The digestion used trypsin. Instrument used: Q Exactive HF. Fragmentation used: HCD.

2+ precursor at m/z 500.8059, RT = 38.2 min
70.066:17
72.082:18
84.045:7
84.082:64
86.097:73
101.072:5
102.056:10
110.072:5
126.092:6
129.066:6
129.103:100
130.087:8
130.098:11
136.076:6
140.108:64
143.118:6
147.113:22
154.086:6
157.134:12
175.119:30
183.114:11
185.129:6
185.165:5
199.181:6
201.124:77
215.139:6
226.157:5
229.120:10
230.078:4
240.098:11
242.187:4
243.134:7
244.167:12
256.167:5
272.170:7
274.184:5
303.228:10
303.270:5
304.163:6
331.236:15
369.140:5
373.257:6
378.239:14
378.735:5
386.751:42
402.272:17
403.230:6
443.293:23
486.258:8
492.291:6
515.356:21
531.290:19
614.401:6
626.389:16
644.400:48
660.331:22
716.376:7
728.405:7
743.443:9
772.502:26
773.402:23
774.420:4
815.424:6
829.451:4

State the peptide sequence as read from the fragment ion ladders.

The precursor at m/z 500.8059, charge 2+, has a neutral mass of 999.597 Da.

y series (read from the C-terminus; start 19.018, water plus a proton):
y1 147.113: +128.095 = K
y 331.236: +184.123 = a gap that fits A + L/I (order open)
y 402.272: +71.036 = A
y 515.356: +113.084 = L/I
y 644.400: +129.044 = E
y 772.502: +128.102 = K
Difference between MH+ and the last y ion: 228.10 = a gap that fits D + L/I, or E + V, or M + P, or N + N (order open)

Take a proton (1.007) as the start and read the b series from the N-terminus:
b2 229.120: +228.113 = a gap that fits D + L/I, or E + V, or M + P (order open)
b4 486.258: +257.138 = a gap that fits E + K, or R + T (order open)

So far the sequence reads <228.113>KELA<184.123>K, with masses in place of the unread parts. I and L are not distinguished.

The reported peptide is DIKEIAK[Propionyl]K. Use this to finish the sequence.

The gap of 228.113 is DI, calculated 228.111.
The gap of 184.123 is K[Propionyl], calculated 184.121.
Total: 999.596 Da calculated, 999.597 Da from the precursor.

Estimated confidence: 90%
Assignments:
129.103: y1-H2O+
201.124: a2+
86.097: Imm-L/I
84.082: Imm-K-NH3
644.400: y5+
386.751: y6++
772.502: y6+
443.293: y7++
147.113: y1+
515.356: y4+
402.272: y3+
626.389: y5-H2O+
331.236: y2+
378.239: y6-NH3++
157.134: int. IA-CO
229.120: b2+
102.056: Imm-E
130.087: y1-NH3+
486.258: b4+
84.045: Imm-E-H2O
243.134: int. EI
492.291: p-NH3++
215.139: int. EI-CO
185.129: int. IA
256.167: int. AK[Propionyl]
242.187: int. IK